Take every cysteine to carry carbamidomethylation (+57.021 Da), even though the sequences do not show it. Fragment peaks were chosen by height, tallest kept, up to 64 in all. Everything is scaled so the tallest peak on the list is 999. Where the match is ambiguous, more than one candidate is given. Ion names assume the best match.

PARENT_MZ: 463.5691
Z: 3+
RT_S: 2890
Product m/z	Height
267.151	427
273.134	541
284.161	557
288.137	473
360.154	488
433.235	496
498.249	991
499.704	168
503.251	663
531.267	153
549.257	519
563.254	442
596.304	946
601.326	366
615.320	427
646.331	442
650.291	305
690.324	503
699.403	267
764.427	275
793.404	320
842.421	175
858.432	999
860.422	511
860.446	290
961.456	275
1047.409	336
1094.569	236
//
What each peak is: {"y4": 433.24, "y5 +Y": 596.30, "y7 +YV": 858.43, "y8++ +H": 498.25, "y9 +V": 1094.57, "b4": 531.27, "b6 +YV": 793.40, "a2": 267.15}
Putative peptide: FFVHYVYSQAK
Confidence: near certain, 99%
Mods: none
Chemical formula: C69H93N15O16
Mass error: -5.0 ppm
Share of listed intensity explained: 36%
Cleavages seen: 5 of 10
From protein: Ring-1,2-phenylacetyl-CoA epoxidase subunit PaaE (SAMN05444388_101898, A0A1M5HKE0)
Location: 172-182
Observed mass: 1387.685 Da
Residues whose order the peaks leave open: Y5-V6, S8-K11

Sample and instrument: Sample organism: Flavobacterium johnsoniae. Recorded for this sample: medium: CYE medium. Enzyme: trypsin. Note that the instrument was timsTOF Pro.